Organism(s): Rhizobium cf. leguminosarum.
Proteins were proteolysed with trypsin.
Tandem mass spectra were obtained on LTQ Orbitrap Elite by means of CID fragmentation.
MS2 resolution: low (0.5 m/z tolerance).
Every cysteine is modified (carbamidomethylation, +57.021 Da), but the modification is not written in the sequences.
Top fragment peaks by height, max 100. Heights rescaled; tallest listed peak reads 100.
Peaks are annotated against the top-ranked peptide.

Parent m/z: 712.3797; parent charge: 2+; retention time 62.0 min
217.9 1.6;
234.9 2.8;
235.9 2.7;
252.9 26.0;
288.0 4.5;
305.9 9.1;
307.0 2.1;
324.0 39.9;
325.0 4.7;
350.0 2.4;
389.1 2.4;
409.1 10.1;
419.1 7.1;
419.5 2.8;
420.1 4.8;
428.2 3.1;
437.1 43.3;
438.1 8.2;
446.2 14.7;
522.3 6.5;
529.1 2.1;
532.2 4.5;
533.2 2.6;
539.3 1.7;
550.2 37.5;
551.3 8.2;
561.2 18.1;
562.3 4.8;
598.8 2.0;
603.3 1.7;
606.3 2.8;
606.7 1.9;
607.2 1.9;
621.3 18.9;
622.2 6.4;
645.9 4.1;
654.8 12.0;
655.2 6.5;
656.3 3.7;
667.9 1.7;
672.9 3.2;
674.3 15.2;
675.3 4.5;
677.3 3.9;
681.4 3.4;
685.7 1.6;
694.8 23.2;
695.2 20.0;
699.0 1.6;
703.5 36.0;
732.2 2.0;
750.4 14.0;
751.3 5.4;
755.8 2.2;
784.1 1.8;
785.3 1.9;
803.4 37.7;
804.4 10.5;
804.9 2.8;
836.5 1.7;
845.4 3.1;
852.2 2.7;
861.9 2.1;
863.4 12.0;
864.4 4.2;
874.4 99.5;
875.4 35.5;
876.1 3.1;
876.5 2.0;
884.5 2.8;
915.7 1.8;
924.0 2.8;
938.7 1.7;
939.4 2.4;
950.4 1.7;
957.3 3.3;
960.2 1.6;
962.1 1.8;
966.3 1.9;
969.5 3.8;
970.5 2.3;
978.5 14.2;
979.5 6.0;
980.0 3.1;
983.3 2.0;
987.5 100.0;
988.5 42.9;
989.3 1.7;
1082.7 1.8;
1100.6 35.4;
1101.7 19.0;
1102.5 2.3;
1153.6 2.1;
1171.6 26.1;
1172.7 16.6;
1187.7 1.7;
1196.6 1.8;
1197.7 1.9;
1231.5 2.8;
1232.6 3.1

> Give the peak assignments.
| m/z | ion |
|---|---|
| 288.0 | y2 +IR |
| 389.1 | y3 +T |
| 446.2 | y4 +G |
| 561.2 | y5 +D |
| 674.3 | y6 +I |
| 803.4 | y7 +E |
| 874.4 | y8 +A |
| 987.5 | y9 +I |
| 1100.6 | y10 +I |
| 1171.6 | y11 +A |
| 654.8 | y12 2+ +H |
| 252.9 | b2 +DH |
| 324.0 | b3 +A |
| 437.1 | b4 +I |
| 550.2 | b5 +I |
| 621.3 | b6 +A |
| 750.4 | b7 +E |
| 863.4 | b8 +I |
| 978.5 | b9 +D |
| 428.2 | y4-H2O |
| 969.5 | y9-H2O |
| 1153.6 | y11-H2O |
| 234.9 | b2-H2O |
| 305.9 | b3-H2O |
| 419.1 | b4-H2O |
| 532.2 | b5-H2O |
| 603.3 | b6-H2O |
| 732.2 | b7-H2O |
| 845.4 | b8-H2O |
| 1231.5 | b12-H2O |
| 409.1 | a4 |
| 522.3 | a5 |
| 703.5 | p-H2O 2+ |
| 438.1 | b4 13C |
| 551.3 | b5 13C |
| 562.3 | y5 13C |
| 622.2 | b6 13C |
| 675.3 | y6 13C |
| 751.3 | b7 13C |
| 804.4 | y7 13C |
| 864.4 | b8 13C |
| 875.4 | y8 13C |
| 979.5 | b9 13C |
| 988.5 | y9 13C |
| 1101.7 | y10 13C |
| 1172.7 | y11 13C |

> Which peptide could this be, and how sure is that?
* DHAIIAEIDGTIR (prob. 99%)

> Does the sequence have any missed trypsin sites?
No missed cleavages.

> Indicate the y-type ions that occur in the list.
y2, y3, y4, y5, y6, y7, y8, y9, y10, y11 and y12.

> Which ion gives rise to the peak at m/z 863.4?
That peak, m/z 863.4, is b8: the first 8 residues (DHAIIAEI), charge 1+.